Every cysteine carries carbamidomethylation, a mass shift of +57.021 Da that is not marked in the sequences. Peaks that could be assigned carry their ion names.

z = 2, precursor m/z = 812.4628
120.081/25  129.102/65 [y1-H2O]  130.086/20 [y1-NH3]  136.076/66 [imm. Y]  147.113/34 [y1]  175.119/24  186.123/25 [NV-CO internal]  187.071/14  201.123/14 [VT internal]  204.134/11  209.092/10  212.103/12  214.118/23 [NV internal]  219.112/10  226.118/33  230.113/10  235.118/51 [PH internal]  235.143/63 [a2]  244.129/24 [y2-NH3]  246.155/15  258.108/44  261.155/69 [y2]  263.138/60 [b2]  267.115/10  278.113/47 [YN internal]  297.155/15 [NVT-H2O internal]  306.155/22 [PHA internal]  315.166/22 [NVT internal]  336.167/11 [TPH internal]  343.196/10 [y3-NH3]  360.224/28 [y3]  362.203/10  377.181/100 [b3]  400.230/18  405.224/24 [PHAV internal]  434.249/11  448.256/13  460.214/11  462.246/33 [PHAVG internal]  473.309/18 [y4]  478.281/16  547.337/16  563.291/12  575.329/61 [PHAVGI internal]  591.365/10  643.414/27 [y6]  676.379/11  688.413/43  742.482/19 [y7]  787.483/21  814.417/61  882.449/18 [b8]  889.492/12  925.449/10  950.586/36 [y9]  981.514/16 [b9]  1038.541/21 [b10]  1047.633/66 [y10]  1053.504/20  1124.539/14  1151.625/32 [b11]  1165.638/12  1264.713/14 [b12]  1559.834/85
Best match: VYNVTPHAVGIIVNK (99%)
Formula: C75H122N20O20
Calculated mass: 1622.9144 Da
Precursor mass error: -2.1 ppm
Share of listed intensity explained: 65%
Backbone bonds with an ion: 11 of 14
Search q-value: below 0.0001
Neutral mass: 1622.911 Da
Order not fixed by the main ion series: V1-Y2, V4-T5, H7-A8

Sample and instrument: This one is from Schistosoma mansoni. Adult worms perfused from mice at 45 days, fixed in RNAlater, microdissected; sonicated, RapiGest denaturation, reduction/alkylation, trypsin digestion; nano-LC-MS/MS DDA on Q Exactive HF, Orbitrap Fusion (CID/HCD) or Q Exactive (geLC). Sample details: material: male head; time: adult, 45 days after mouse infection; sex: male. Digest: trypsin.